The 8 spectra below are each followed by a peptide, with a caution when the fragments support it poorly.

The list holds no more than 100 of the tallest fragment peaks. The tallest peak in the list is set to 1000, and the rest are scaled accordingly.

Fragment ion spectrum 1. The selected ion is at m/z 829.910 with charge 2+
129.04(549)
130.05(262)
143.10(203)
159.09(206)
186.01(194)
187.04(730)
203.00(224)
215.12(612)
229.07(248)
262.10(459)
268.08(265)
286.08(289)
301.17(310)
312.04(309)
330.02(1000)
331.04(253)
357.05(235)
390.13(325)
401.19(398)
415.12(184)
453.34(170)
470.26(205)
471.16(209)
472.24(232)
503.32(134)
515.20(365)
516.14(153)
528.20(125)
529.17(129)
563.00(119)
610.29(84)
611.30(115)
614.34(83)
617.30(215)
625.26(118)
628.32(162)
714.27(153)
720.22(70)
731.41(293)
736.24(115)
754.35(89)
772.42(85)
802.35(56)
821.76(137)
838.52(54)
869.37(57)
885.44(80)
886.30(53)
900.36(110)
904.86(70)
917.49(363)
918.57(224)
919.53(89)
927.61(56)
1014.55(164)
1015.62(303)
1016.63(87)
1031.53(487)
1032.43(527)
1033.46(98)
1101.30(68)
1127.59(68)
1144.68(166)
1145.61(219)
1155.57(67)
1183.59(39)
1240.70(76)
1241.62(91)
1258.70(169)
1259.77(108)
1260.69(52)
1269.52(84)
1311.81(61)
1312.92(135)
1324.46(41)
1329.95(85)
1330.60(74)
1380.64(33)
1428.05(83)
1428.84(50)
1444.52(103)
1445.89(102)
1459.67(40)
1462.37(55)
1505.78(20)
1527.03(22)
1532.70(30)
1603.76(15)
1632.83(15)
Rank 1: [+26.0157]-TSDANINWNNLKDK
Confidence in the match: highly likely, 90%
Taxon: Bos taurus
Residues the ladder does not order: T1-S2, D13-K14
Fragment annotation:
ion	m/z
y(2)	262.10
y(3)	390.13
y(4)	503.32
y(5)	617.30
y(6)	731.41
y(7)	917.49
y(8)	1031.53
y(9)	1144.68
y(10)	1258.70
b(2)	215.12
b(3)	330.02
b(4)	401.19
b(5)	515.20
b(6)	628.32
b(11)	1269.52
y(1)-18	129.04
y(9)-17	1127.59
y(10)-18	1240.70
y(11)-18	1311.81
b(3)-18	312.04
b(6)-18	610.29
b(6)-17	611.30
b(12)-17	1380.64
a(2)	187.04
y(7)-17 or a(8)	900.36
y(8)-17 or a(9)	1014.55
y(10)-17 or a(11)	1241.62
immonium W	159.09
b(5) isotope	516.14
y(7) isotope	918.57
y(10) isotope	1259.77

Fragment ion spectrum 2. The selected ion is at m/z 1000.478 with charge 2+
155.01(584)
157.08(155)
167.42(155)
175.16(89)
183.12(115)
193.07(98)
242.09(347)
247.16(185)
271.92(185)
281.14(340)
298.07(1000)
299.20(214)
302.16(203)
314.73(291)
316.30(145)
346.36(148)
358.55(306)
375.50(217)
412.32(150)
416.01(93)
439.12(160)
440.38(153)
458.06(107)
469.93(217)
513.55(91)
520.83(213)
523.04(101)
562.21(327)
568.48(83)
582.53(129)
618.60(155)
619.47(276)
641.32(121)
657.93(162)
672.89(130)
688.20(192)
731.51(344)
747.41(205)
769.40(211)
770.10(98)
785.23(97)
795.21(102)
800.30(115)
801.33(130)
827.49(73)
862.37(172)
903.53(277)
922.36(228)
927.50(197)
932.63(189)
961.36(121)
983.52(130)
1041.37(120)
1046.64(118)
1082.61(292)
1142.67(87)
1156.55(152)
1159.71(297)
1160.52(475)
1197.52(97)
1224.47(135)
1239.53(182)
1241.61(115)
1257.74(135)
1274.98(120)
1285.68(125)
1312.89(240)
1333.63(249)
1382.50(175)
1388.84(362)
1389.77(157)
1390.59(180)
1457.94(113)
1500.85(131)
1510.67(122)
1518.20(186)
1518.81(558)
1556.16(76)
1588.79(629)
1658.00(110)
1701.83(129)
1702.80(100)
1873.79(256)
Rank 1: HC[+57.0215]LAENDNQWLGVSLSR selected as M+1
Confidence in the match: almost certain, 99%
Taxon: Danio rerio
Residues the ladder does not order: H1-C2, A4-E5, N8-Q9, G12-S14, L15-S16
Fragment annotation:
ion	m/z
y(1)	175.16
y(3)	375.50
y(6)	618.60
y(7)	731.51
y(10)	1159.71
y(11)	1274.98
y(12)	1388.84
y(14)	1588.79
y(14)^2+	795.21
y(15)	1701.83
b(2)	298.07
b(9)	1082.61
y(1)-18	157.08
y(10)-17	1142.67
y(11)-17	1257.74
y(13)-17	1500.85
y(12) isotope	1389.77
y(15) isotope	1702.80

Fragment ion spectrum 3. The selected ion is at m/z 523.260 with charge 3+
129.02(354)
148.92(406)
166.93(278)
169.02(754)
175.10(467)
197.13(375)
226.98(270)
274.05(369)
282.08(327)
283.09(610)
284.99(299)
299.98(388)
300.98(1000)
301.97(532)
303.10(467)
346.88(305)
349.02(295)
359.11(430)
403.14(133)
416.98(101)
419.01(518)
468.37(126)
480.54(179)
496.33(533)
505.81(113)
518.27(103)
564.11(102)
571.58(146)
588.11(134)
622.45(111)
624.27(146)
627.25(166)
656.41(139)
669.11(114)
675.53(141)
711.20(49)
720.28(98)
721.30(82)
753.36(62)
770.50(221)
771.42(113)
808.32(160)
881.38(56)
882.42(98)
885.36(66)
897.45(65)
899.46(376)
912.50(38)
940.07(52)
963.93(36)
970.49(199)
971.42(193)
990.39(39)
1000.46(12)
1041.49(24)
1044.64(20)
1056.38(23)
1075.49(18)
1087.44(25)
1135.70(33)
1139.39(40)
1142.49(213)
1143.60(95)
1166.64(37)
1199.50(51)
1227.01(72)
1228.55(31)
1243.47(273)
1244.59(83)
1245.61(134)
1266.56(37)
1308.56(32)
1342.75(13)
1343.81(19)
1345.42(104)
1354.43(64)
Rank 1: KPVTD[+57.0215]AENC[+57.0215]HLAR
Confidence in the match: highly likely, 90%
Taxon: Bos taurus
Residues the ladder does not order: L11-A12
Fragment annotation:
ion	m/z
y(1)	175.10
y(3)	359.11
y(4)	496.33
y(5)	656.41
y(6)	770.50
y(7)	899.46
y(8)	970.49
y(9)	1142.49
y(9)^2+	571.58
y(10)	1243.47
y(10)^2+	622.45
y(11)	1342.75
y(12)^2+	720.28
y(12)^3+	480.54
b(5)^2+	299.98
b(8)	912.50
y(6)-17	753.36
y(7)-18	881.38
y(7)-17	882.42
y(6) isotope	771.42
y(9) isotope	1143.60
y(10) isotope	1244.59

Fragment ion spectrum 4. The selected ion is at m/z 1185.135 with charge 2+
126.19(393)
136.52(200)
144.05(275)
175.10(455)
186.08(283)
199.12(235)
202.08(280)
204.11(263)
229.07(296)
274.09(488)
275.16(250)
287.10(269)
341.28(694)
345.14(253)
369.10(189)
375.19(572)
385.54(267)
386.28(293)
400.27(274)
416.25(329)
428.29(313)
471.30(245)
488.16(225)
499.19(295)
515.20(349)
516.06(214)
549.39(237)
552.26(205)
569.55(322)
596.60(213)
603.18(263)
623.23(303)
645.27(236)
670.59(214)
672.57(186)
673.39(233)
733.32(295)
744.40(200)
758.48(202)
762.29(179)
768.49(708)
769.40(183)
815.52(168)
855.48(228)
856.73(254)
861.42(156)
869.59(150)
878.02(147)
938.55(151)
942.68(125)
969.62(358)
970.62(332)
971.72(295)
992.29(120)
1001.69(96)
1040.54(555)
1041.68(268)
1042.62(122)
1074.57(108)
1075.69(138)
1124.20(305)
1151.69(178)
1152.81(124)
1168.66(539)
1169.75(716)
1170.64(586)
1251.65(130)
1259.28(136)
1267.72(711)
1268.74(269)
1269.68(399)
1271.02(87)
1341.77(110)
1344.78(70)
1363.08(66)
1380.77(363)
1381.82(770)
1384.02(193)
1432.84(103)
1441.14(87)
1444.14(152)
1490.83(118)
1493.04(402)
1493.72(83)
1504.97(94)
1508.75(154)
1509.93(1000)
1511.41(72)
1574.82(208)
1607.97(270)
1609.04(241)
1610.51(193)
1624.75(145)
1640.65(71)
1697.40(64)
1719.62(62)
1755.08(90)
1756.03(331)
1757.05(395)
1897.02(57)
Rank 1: DIDN[+0.9840]GVFVQLVQANSPAALAGLR
Confidence in the match: more likely than not, 65%
Other possibilities: DIDNGVFVQLVQANSPAALAGLR selected as M+1 (less likely, 25%)
Deamidation and a 13C precursor both add about 1 Da.
Taxon: Danio rerio
Fragment annotation (first sequence):
ion	m/z
y(1)	175.10
y(3)	345.14
y(4)	416.25
y(8)	768.49
y(9)	855.48
y(10)	969.62
y(11)	1040.54
y(12)	1168.66
y(13)	1267.72
y(14)	1380.77
y(15)	1508.75
y(16)	1607.97
y(17)	1755.08
y(17)^2+	878.02
b(2)	229.07
b(7)	762.29
b(8)	861.42
y(15)-18	1490.83
b(5)-17	499.19
b(7)-18	744.40
a(5)	488.16
a(10)	1074.57
y(8) isotope	769.40
y(11) isotope	1041.68
y(13) isotope	1268.74
y(16) isotope	1609.04

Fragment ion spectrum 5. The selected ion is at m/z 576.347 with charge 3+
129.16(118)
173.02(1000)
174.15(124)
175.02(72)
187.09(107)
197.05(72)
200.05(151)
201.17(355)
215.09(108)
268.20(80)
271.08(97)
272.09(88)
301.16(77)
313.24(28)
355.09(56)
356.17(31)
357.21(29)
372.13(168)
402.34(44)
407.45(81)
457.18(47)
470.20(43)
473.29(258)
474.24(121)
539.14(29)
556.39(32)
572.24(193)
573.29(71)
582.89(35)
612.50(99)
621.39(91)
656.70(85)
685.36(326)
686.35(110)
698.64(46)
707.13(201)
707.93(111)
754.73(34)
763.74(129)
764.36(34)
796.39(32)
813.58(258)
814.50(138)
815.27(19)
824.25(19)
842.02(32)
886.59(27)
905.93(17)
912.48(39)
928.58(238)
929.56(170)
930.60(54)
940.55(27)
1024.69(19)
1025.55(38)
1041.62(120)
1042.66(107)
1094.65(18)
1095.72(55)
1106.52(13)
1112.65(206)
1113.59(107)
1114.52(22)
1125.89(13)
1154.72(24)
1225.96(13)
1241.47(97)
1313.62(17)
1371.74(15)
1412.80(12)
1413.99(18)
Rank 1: SLITAQAIDKLVAINR selected as M+1
Confidence in the match: almost certain, 99%
Taxon: Danio rerio
Residues the ladder does not order: S1-L2, A5-Q6, A7-I8, K10-L11, I14-R16
Fragment annotation:
ion	m/z
y(3)	402.34
y(4)	473.29
y(5)	572.24
y(7)	813.58
y(7)^2+	407.45
y(8)	928.58
y(10)	1112.65
y(12)^2+	656.70
y(13)	1412.80
y(13)^2+	707.13
y(14)^2+	763.74
b(2)	201.17
b(9)^2+	457.18
b(11)	1154.72
y(2)-18	271.08
y(10)-17	1095.72
a(2)	173.02
b(7) or y(6)	685.36
y(9) or b(10)	1041.62
y(5) isotope	573.29
y(7) isotope	814.50
y(8) isotope	929.56
y(10) isotope	1113.59

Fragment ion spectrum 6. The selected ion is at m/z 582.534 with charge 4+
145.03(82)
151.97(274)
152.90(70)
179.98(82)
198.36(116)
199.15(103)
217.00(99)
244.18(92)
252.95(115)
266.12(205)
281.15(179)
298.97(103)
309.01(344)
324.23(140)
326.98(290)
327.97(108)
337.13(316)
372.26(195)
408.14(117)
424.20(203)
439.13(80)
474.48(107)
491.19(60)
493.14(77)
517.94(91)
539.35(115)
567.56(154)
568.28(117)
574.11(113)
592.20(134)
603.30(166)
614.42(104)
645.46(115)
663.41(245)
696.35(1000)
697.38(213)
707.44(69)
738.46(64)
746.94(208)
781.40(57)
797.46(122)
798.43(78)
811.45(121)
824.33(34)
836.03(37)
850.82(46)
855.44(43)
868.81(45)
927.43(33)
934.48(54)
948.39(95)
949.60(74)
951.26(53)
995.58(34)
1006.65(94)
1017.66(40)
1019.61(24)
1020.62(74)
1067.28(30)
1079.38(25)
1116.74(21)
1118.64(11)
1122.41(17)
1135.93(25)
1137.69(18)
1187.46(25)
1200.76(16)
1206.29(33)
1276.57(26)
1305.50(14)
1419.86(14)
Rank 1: [+42.0106]-HFPPAAATDTAADAHDPARPGAK
Confidence in the match: highly likely, 90%
Taxon: Bos taurus
Residues the ladder does not order: P4-A5, D9-T10, P17-R19, P20-K23
Fragment annotation:
ion	m/z
y(4)	372.26
y(7)	696.35
y(8)	811.45
y(9)	948.39
y(10)	1019.61
y(11)^2+	568.28
y(13)	1276.57
y(15)^2+	746.94
y(16)^2+	797.46
y(18)^2+	868.81
b(1)	179.98
b(2)	326.98
b(3)	424.20
b(5)	592.20
b(6)	663.41
b(11)	1122.41
b(2)-18	309.01
a(1)	151.97
y(12)^2+ or y(19)^3+	603.30
y(7) isotope	697.38

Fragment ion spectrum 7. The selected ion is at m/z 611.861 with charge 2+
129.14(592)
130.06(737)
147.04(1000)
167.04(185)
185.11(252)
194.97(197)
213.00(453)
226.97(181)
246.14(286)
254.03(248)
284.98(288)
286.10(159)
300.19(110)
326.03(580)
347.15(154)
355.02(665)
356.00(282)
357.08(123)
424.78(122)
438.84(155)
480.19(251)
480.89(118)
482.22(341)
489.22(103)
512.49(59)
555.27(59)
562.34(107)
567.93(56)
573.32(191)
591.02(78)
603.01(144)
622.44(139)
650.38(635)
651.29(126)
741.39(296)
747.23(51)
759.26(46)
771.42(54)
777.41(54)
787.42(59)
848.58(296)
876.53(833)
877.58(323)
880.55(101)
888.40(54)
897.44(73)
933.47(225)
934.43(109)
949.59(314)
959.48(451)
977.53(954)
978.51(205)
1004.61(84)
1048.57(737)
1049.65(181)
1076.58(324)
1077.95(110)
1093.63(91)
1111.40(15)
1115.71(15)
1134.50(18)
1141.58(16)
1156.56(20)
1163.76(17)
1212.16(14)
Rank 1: [+26.0157]-VSIRPAPETVK
Confidence in the match: highly likely, 85%
Taxon: Bos taurus
Residues the ladder does not order: V1-S2, P5-A6
Fragment annotation:
ion	m/z
y(1)	147.04
y(2)	246.14
y(3)	347.15
y(5)	573.32
y(7)	741.39
y(8)	897.44
b(2)	213.00
b(3)	326.03
b(4)	482.22
b(6)	650.38
b(7)	747.23
b(8)	876.53
b(8)^2+	438.84
b(9)	977.53
b(9)^2+	489.22
b(10)	1076.58
y(1)-18	129.14
y(1)-17	130.06
y(5)-18	555.27
y(8)-17	880.55
b(2)-18	194.97
b(5)-17	562.34
b(9)-18	959.48
a(2)	185.11
p-18^2+	603.01
b(6) isotope	651.29
b(8) isotope	877.58
b(9) isotope	978.51

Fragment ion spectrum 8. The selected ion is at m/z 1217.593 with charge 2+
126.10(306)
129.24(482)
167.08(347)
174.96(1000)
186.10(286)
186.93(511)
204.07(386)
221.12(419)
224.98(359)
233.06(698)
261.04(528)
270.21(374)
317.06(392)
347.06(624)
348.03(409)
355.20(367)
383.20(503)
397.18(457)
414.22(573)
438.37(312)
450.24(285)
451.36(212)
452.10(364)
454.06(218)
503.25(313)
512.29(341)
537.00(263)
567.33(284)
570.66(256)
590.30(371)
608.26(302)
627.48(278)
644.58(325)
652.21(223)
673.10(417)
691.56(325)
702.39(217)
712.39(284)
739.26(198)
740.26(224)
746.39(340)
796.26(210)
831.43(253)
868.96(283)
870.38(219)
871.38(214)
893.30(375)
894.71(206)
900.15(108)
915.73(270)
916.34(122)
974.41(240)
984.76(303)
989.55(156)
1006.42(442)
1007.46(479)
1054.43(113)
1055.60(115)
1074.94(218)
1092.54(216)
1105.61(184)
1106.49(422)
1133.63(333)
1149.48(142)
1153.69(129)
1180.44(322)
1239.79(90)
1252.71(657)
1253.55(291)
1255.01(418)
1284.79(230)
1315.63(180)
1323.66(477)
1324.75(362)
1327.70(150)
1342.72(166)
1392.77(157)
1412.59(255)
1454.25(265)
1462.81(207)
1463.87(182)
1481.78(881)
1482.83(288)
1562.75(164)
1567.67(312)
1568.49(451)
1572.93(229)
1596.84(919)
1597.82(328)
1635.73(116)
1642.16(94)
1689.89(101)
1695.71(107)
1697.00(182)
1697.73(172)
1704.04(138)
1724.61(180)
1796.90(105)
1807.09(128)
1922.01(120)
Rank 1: FLYGEQVDGTAFVIFGVQDGDR selected as M+1
Confidence in the match: almost certain, 99%
Taxon: Bos taurus
Residues the ladder does not order: F1-L2, Y3-Q6, G9-T10, G16-V17, Q18-D19, G20-D21
Fragment annotation:
ion	m/z
y(1)	174.96
y(3)	347.06
y(5)	590.30
y(7)	746.39
y(8)	893.30
y(9)	1006.42
y(10)	1105.61
y(11)	1252.71
y(12)	1323.66
y(14)	1481.78
y(15)	1596.84
y(16)	1695.71
b(2)	261.04
b(10)-18	1092.54
a(2)	233.06
y(11) isotope	1253.55
y(12) isotope	1324.75
y(14) isotope	1482.83
y(15) isotope	1597.82

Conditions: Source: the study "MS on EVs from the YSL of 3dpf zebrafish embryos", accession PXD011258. Material from Danio rerio was analysed. The enzyme used for digestion was trypsin. Spectra were acquired by HCD fragmentation; the instrument was LTQ Orbitrap. Fragment tolerance: 0.5 m/z.